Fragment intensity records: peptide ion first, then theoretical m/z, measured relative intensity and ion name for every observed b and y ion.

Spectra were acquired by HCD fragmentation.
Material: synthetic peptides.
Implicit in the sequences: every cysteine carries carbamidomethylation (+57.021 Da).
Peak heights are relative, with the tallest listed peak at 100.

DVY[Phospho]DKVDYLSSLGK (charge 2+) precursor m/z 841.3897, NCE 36
<pre>
147.113	31 <y1+>
204.134	100 <y2+>
215.103	41 <b2+>
317.218	39 <y3+>
404.250	34 <y4+>
458.132	32 <b3+>
491.282	50 <y5+>
555.314	4 <y10++>
573.159	22 <b4+>
604.366	20 <y6+>
612.827	3 <y11++>
701.254	25 <b5+>
734.342	25 <y12++>
767.430	24 <y7+>
783.876	9 <y13++>
800.323	19 <b6+>
882.457	37 <y8+>
915.350	24 <b7+>
981.525	30 <y9+>
1078.413	19 <b8+>
1109.620	16 <y10+>
1191.497	4 <b9+>
1467.677	6 <y12+>
</pre>

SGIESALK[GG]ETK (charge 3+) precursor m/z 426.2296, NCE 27
<pre>
145.061	29 <b2+>
147.113	27 <y1+>
248.160	36 <y2+>
258.145	18 <b3+>
310.174	7 <y4++>
366.716	24 <y5++>
377.203	33 <y3+>
387.187	10 <b4+>
402.235	10 <y6++>
445.751	14 <y7++>
474.219	9 <b5+>
510.272	6 <y8++>
545.257	17 <b6+>
566.814	17 <y9++>
619.341	100 <y4+>
732.425	41 <y5+>
803.462	25 <y6+>
890.494	37 <y7+>
1019.537	26 <y8+>
</pre>

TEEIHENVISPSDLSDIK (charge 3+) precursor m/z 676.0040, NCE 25
<pre>
147.113	3 <y1+>
231.098	14 <b2+>
260.197	17 <y2+>
360.140	3 <b3+>
375.224	2 <y3+>
427.188	16 <b7++>
437.729	88 <y8++>
462.256	4 <y4+>
476.722	41 <b8++>
481.245	49 <y9++>
533.264	9 <b9++>
537.787	2 <y10++>
575.340	6 <y5+>
576.780	26 <b10++>
610.283	3 <b5+>
625.307	1 <b11++>
690.367	6 <y6+>
739.326	4 <b6+>
777.399	15 <y7+>
833.936	1 <y15++>
853.369	22 <b7+>
874.452	80 <y8+>
898.457	9 <y16++>
952.437	94 <b8+>
961.484	100 <y9+>
962.979	1 <y17++>
1065.521	20 <b9+>
1074.568	13 <y10+>
1152.553	10 <b10+>
</pre>

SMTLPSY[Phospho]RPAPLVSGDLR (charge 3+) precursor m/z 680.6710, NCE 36
<pre>
175.119	13 <y1+>
219.080	23 <b2+>
288.203	72 <y2+>
320.127	20 <b3+>
547.283	7 <y5+>
646.352	5 <y6+>
712.358	2 <y12++>
755.874	11 <y13++>
804.401	100 <y14++>
856.489	7 <y8+>
860.943	11 <y15++>
911.467	14 <y16++>
1024.579	12 <y10+>
</pre>

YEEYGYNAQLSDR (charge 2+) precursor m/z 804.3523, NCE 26
<pre>
175.119	10 <y1+>
290.146	7 <y2+>
293.113	85 <b2+>
377.178	28 <y3+>
422.156	60 <b3+>
490.262	25 <y4+>
585.219	7 <b4+>
593.778	5 <y10++>
618.321	23 <y5+>
642.241	7 <b5+>
658.299	4 <y11++>
689.358	27 <y6+>
803.401	53 <y7+>
805.304	4 <b6+>
919.347	1 <b7+>
966.464	30 <y8+>
990.384	2 <b8+>
1023.485	100 <y9+>
1118.443	1 <b9+>
1186.549	61 <y10+>
1231.527	2 <b10+>
1315.591	45 <y11+>
1444.634	4 <y12+>
</pre>

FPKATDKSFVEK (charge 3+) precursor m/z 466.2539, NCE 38
<pre>
147.113	100 <y1+>
245.128	23 <b2+>
261.650	3 <y4++>
276.155	74 <y2+>
369.213	7 <y6++>
373.223	10 <b3+>
375.224	54 <y3+>
426.727	4 <y7++>
438.235	13 <b8++>
444.261	16 <b4+>
477.251	10 <y8++>
512.769	25 <y9++>
522.292	43 <y4+>
545.308	8 <b5+>
576.817	39 <y10++>
609.324	69 <y5+>
625.343	20 <y11++>
660.335	14 <b6+>
737.419	22 <y6+>
788.430	6 <b7+>
852.446	13 <y7+>
875.462	7 <b8+>
953.494	20 <y8+>
1024.531	45 <y9+>
1152.626	5 <y10+>
</pre>

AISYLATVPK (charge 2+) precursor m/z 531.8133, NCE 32
<pre>
147.113	8 <y1+>
185.128	51 <b2+>
244.166	73 <y2+>
272.160	13 <b3+>
343.234	11 <y3+>
435.224	9 <b4+>
444.282	9 <y4+>
515.319	26 <y5+>
548.308	2 <b5+>
628.403	36 <y6+>
791.466	19 <y7+>
878.498	100 <y8+>
991.582	1 <y9+>
</pre>